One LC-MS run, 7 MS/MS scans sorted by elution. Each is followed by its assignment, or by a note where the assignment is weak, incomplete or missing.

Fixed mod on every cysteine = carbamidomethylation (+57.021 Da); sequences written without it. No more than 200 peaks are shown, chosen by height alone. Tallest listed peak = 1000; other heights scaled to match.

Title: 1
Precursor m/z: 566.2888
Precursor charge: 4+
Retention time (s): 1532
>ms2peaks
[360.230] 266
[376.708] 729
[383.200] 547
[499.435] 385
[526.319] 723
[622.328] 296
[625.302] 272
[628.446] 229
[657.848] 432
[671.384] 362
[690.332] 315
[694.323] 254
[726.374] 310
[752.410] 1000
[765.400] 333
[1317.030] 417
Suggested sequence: HDATVSTVHAFTKDPEHITR
Chance of being right: 90%
Other candidates: -
PTMs: none; Calculated monoisotopic mass: 2261.1189 Da; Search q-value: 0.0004; Observed mass: 2261.126 Da; Residues the ladder does not order: H1-V8, F11-D14, P15-H17, I18-R20
Identified fragments: 376.708 (y6^2+) | 622.328 (y10^2+) | 625.302 (b17^3+) | 657.848 (y11^2+) | 694.323 (b7-H2O) | 726.374 (y12^2+) | 752.410 (y6)

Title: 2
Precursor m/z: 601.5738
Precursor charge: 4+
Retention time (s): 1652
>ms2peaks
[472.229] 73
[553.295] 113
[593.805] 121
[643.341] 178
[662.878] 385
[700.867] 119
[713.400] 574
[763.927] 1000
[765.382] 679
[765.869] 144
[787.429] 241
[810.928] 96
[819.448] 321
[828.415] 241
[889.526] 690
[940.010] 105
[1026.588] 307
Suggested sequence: STSTIGTTQTTAQVHPQLFTRK
Chance of being right: 60%
Other candidates: another sequence or form (confidence 40%)
Observed mass: 2402.266 Da
Identified fragments: 662.878 (y11^2+) | 713.400 (y12^2+) | 763.927 (y13^2+) | 819.448 (y14-NH3^2+) | 889.526 (y7) | 1026.588 (y8)

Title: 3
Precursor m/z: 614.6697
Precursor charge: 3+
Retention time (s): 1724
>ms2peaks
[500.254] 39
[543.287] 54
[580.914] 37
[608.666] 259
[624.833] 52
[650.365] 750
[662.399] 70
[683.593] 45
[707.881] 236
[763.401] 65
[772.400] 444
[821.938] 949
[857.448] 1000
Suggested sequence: KAVEDAPPTRDFVGALR
Chance of being right: 90%
Other candidates: -
PTMs: none; Calculated monoisotopic mass: 1840.9795 Da; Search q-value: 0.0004; Observed mass: 1840.987 Da; Residues the ladder does not order: A6-D11, F12-R17
Identified fragments: 543.287 (b5) | 608.666 (p-H2O^3+) | 650.365 (y12^2+) | 662.399 (y6) | 707.881 (y13^2+) | 763.401 (y14-H2O^2+) | 772.400 (y14^2+) | 821.938 (y15^2+) | 857.448 (y16^2+)

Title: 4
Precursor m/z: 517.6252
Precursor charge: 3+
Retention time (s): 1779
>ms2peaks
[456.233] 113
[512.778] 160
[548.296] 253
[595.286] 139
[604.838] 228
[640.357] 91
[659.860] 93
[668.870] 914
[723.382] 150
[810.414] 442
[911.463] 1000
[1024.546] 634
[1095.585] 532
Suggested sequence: TLGALALTSKEQYR
Chance of being right: 99%
Other candidates: -
PTMs: none; Calculated monoisotopic mass: 1549.8464 Da; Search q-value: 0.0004; Observed mass: 1549.854 Da; Residues the ladder does not order: T1-L2, E11-R14
Identified fragments: 456.233 (y7^2+) | 512.778 (y8^2+) | 548.296 (y9^2+) | 595.286 (y4) | 604.838 (y10^2+) | 640.357 (y11^2+) | 659.860 (y12-H2O^2+) | 668.870 (y12^2+) | 723.382 (y5) | 810.414 (y6) | 911.463 (y7) | 1024.546 (y8) | 1095.585 (y9)

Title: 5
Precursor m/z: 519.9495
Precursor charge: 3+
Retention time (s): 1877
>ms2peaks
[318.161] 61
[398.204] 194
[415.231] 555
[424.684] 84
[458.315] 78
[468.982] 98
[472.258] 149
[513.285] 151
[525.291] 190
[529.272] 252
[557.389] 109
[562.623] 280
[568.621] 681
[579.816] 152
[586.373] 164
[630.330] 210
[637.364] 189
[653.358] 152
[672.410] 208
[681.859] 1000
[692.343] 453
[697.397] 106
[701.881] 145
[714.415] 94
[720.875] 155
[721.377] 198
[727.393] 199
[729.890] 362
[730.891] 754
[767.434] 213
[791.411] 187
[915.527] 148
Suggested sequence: [Acetyl]-AKPVSIEVYNPNGK
Chance of being right: 90%
Other candidates: -
PTMs: acetylation on the N-terminus; Calculated monoisotopic mass: 1556.8199 Da; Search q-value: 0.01; Observed mass: 1556.827 Da; Residues the ladder does not order: A1-E7, P11-K14
Identified fragments: 398.204 (y4-NH3) | 415.231 (y4) | 529.272 (y5) | 692.343 (y6) | 767.434 (b7) | 791.411 (y7)

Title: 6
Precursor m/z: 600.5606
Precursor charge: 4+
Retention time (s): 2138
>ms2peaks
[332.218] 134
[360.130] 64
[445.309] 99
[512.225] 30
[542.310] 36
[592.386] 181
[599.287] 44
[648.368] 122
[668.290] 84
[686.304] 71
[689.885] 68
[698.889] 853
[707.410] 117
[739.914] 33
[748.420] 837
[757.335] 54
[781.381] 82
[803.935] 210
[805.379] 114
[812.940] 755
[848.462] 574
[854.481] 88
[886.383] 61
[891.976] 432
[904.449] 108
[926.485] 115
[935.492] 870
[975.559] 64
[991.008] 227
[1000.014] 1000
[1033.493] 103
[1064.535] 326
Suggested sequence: VATEESSAEVTDRGLFDFLGKK
Chance of being right: 99%
Other candidates: -
PTMs: none; Calculated monoisotopic mass: 2398.2016 Da; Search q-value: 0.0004; Source protein: Dehydrin ERD14 (ERD14, P42763); Observed mass: 2398.213 Da; Residues the ladder does not order: V1-T3, D12-L15, F18-K22
Identified fragments: 592.386 (y5) | 648.368 (y11^2+) | 686.304 (b7-H2O) | 689.885 (y12-H2O^2+) | 698.889 (y12^2+) | 707.410 (y6) | 739.914 (y13-NH3^2+) | 748.420 (y13^2+) | 757.335 (b8-H2O) | 803.935 (y14-H2O^2+) | 812.940 (y14^2+) | 848.462 (y15^2+) | 854.481 (y7) | 886.383 (b9-H2O) | 891.976 (y16^2+) | 926.485 (y17-H2O^2+) | 935.492 (y17^2+) | 991.008 (y18-H2O^2+) | 1000.014 (y18^2+) | 1064.535 (y19^2+)

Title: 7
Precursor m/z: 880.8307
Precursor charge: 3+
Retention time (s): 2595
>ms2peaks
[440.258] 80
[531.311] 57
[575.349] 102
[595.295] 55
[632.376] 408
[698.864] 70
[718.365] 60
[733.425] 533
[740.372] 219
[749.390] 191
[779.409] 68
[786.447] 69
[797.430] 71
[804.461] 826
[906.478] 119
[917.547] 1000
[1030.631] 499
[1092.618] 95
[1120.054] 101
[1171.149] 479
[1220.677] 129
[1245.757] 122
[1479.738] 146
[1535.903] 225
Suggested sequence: SLVSATGDVFKYQTLIIATGSTVLR
Chance of being right: 90%
Other candidates: -
PTMs: none; Calculated monoisotopic mass: 2639.4534 Da; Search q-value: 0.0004; Observed mass: 2639.470 Da; Residues the ladder does not order: S1-L2, S4-Q13, S21-R25
Identified fragments: 440.258 (b5-H2O) | 575.349 (y5) | 632.376 (y6) | 698.864 (b13^2+) | 733.425 (y7) | 749.390 (b14^2+) | 786.447 (y8-H2O) | 804.461 (y8) | 917.547 (y9) | 1030.631 (y10) | 1171.149 (y22^2+) | 1220.677 (y23^2+)

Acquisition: Species sampled: Arabidopsis thaliana. The sample: strain: Col-0; time: 2.5 weeks growth; medium: soil, 16 hour photoperiod. The peptides result from digestion with trypsin. Run on Q Exactive.